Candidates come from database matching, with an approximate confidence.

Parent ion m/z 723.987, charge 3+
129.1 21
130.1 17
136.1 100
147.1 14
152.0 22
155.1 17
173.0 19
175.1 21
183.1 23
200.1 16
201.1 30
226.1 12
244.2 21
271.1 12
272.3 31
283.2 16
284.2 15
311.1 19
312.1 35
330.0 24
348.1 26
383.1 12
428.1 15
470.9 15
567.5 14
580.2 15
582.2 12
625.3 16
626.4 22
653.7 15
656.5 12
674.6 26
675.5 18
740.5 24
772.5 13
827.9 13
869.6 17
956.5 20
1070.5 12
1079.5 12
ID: EAEAQAAMEANSEGS[+79.9663]LTRPK, 0.50; alternatively EAEAQAAMEANSEGSLT[+79.9663]RPK, 0.35; alternatively EAEAQAAMEANS[+79.9663]EGSLTRPK, 0.05
The doubt is over which residue is modified.
Protein match: Complexin-1 (Cplx1, P63040)
Residues: 79-98
Organism: Mus musculus
Precursor neutral mass: 2168.939 Da
Annotated peaks (best match):
ion	m/z
y1	147.1
y2	244.2
b2	201.1
b3	330.0
y1-18	129.1
y7-98	740.5
y8-98	869.6
y9-98	956.5
y15-98^2	772.5
b2-18	183.1
b3-18	312.1
b6-18	582.2
a2	173.0
b4-18 or y3-17	383.1

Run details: The biological source of the sample is Mus musculus. The spectra were recorded on Orbitrap Fusion Lumos. Fragment tolerance: 0.5 m/z.